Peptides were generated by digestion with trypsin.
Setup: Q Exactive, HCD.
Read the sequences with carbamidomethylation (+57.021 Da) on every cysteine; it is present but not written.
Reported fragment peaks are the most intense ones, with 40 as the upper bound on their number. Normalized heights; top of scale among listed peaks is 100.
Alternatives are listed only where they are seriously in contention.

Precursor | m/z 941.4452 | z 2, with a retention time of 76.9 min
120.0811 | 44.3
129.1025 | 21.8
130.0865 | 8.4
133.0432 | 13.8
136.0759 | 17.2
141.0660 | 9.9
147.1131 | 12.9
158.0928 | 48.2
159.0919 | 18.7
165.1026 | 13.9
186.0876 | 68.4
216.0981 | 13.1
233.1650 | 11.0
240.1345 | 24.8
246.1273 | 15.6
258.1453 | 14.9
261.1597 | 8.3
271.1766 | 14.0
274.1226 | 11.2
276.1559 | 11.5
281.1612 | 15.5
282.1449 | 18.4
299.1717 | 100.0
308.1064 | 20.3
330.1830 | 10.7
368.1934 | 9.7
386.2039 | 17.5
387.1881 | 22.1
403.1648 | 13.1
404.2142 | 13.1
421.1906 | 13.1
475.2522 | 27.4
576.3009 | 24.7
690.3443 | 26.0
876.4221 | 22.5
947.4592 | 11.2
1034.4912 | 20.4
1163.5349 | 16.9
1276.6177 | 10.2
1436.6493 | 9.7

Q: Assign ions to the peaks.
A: 147.1131: y1 +K, 276.1559: y2 +E, 404.2142: y3 +Q, 475.2522: y4 +A, 576.3009: y5 +T, 690.3443: y6 +N, 876.4221: y7 +W, 947.4592: y8 +A, 1034.4912: y9 +S, 1163.5349: y10 +E, 1276.6177: y11 +L, 1436.6493: y12 +C, 186.0876: b2 +NA, 299.1717: b3 +L, 129.1025: y1-18, 130.0865: y1-17, 258.1453: y2-18, 386.2039: y3-18, 387.1881: y3-17, 281.1612: b3-18, 282.1449: b3-17, 158.0928: a2, 271.1766: a3, 216.0981: int NT, 233.1650: int LF-28, 246.1273: int CL-28, 261.1597: int LF, 274.1226: int CL, 308.1064: int FC, 403.1648: int CLE, 421.1906: int LFC, 120.0811: imm. F, 133.0432: imm. C(cam), 159.0919: imm. W

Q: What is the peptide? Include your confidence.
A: NALFCLESAWNTAQEK (confident)

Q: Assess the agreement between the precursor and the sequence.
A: The mass error is +1.7 ppm, as the calculated m/z is 941.4436.

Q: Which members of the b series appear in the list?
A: b2 and b3.

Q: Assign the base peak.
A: The ion observed at m/z 299.1717 is b3. It represents the first 3 residues (NAL), charge 1+.

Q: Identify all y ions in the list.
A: y1, y2, y3, y4, y5, y6, y7, y8, y9, y10, y11 and y12.